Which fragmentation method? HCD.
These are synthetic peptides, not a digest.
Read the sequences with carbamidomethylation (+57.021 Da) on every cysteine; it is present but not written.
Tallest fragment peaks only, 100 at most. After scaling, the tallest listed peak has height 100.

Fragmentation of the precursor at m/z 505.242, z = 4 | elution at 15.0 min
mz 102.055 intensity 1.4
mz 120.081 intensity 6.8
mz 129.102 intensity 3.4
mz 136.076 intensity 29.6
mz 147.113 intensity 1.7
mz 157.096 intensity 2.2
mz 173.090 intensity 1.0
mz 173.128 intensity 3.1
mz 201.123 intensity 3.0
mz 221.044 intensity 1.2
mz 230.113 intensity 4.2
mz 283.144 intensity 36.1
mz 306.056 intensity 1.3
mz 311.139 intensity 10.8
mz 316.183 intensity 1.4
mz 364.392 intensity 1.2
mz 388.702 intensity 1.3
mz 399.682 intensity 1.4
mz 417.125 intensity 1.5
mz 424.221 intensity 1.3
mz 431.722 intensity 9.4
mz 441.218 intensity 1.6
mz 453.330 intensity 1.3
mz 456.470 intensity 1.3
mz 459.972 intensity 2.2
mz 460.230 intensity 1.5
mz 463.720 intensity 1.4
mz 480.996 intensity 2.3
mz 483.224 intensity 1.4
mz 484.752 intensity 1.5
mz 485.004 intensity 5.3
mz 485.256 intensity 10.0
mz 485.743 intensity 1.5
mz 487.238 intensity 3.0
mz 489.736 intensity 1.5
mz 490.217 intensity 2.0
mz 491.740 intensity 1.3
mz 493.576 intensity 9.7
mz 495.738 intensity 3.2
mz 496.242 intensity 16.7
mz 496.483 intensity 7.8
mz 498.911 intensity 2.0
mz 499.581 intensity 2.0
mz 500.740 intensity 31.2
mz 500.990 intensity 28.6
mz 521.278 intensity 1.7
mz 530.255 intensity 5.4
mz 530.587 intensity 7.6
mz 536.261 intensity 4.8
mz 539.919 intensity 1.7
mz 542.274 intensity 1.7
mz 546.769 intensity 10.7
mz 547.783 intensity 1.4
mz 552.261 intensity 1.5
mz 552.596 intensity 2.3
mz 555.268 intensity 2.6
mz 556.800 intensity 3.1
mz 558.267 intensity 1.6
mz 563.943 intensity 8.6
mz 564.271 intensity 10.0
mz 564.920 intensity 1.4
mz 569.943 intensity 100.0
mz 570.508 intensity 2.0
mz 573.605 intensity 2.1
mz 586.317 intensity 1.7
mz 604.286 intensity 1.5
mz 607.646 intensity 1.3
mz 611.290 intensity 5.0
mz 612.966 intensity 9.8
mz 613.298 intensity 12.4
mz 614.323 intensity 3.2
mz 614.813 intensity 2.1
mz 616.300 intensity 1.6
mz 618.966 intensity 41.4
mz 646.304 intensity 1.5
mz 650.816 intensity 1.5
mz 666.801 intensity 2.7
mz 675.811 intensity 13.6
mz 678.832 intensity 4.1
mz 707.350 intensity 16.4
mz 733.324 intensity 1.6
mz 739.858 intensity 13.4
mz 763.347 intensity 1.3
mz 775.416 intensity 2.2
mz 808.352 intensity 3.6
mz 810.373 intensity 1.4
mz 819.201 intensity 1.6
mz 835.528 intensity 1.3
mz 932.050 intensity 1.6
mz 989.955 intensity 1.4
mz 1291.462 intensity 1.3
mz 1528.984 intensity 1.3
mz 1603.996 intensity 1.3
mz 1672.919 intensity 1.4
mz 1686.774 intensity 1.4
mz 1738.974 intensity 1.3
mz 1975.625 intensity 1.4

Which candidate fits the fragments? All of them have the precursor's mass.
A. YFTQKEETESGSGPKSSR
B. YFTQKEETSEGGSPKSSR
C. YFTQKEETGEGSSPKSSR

YFTQKEETESGSGPKSSR (A). How many b and y ions match? 14 for A, 12 for B and 11 for C.

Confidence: almost certain
Ion assignments: immonium E 102.055, immonium F 120.081, immonium Y 136.076, internal-TQ 230.113, a2 283.144, b2 311.139, y6²⁺ 316.183, y9²⁺ 431.722, b7²⁺ 463.720, y10-H2O²⁺ 487.238, y14³⁺ 493.576, y10²⁺ 496.242, p-H2O⁴⁺ 500.740, p-NH3⁴⁺ 500.990, y15³⁺ 536.261, y11²⁺ 546.769, y16³⁺ 569.943, y12²⁺ 611.290, y6-NH3 614.323, y17³⁺ 618.966, y13-H2O²⁺ 666.801, y13²⁺ 675.811, y14²⁺ 739.858, y8 775.416